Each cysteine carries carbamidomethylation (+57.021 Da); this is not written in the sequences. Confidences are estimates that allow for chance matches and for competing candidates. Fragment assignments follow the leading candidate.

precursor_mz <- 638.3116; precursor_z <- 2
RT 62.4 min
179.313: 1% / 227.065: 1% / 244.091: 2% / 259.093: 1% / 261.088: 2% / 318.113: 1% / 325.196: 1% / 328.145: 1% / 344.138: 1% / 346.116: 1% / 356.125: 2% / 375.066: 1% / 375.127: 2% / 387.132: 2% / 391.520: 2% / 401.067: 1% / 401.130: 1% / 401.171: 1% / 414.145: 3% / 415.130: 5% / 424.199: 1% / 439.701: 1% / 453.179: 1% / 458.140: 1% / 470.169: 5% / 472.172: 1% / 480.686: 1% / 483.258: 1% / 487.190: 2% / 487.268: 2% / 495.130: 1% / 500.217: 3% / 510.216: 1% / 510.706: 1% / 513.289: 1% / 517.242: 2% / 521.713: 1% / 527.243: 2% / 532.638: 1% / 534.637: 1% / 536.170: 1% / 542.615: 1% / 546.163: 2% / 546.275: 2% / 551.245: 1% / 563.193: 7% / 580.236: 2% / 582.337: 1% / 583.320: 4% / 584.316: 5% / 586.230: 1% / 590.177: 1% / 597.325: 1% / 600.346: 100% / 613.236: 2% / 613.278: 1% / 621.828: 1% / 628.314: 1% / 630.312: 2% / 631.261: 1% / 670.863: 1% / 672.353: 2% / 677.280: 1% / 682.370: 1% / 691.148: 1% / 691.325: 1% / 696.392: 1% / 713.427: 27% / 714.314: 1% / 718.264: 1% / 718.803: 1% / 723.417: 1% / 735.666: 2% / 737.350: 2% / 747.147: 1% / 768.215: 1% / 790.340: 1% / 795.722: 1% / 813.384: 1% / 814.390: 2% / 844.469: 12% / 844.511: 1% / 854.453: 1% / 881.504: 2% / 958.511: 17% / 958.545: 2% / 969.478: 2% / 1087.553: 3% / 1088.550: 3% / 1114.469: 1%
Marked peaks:
| m/z | ion |
|---|---|
| 600.35 | y5 |
| 713.43 | y6 |
| 958.51 | y8 |
| 844.47 | y7 |
| 563.19 | b5 |
| 415.13 | b4-NH3 |
| 583.32 | y5-NH3 |
| 1088.55 | y9 13C |
| 1087.55 | y9 |
| 414.15 | b4-H2O |
| 261.09 | int ME |
| 546.16 | b5-NH3 |
| 244.09 | int EN |
| 582.34 | y5-H2O |
| 318.11 | b3 |
Candidate: GMENMIPNLTR (99%)
Modified residues: none | Formula: C52H90N16O17S2 | Monoisotopic mass: 1274.6111 Da | Matched intensity: 63% | Backbone bonds with an ion: 5 of 10 | Measured neutral mass: 1274.609 Da | Residues the ladder does not order: G1-M2, P7-R11

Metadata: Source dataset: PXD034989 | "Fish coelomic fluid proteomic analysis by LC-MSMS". The protease here was trypsin. Instrument of acquisition: timsTOF Pro.